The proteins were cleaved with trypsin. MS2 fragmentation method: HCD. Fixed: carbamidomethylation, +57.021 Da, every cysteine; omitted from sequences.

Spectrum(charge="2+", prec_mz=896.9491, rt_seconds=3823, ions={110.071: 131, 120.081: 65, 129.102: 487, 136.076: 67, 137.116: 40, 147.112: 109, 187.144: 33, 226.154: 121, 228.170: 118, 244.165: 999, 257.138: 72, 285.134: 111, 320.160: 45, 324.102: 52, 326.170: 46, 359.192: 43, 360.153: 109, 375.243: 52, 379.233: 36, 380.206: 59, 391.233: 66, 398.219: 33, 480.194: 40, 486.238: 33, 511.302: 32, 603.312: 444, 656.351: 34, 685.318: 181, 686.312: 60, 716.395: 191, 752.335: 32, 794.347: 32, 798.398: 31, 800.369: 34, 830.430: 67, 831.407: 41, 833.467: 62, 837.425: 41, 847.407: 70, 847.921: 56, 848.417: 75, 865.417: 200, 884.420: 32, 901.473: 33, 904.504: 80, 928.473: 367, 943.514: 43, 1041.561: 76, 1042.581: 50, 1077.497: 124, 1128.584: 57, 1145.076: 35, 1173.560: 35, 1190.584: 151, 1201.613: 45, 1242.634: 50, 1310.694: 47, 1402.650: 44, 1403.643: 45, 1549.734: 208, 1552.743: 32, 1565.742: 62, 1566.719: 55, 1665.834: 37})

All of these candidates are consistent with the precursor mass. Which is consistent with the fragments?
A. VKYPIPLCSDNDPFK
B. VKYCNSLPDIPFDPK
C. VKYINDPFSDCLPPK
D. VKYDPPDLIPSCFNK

It's B: VKYCNSLPDIPFDPK.

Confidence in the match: firm
Labelled peaks:
y1	147.112
y2	244.165
y3	359.192
y5	603.312
y6	716.395
y8	928.473
y9	1041.561
y10	1128.584
y11	1242.634
y12	1402.650
y13	1565.742
y14^2	847.407
b2	228.170
b3	391.233
b6	752.335
b7	865.417
b9	1077.497
b10	1190.584
b13	1549.734
y1-H2O	129.102
y2-H2O	226.154
b10-NH3	1173.560
a7	837.425
int. YC	324.102
int. LPD	326.170
int. PFD	360.153
int. PDIPFD	685.318
Imm-F	120.081
Imm-Y	136.076
y12+i	1403.643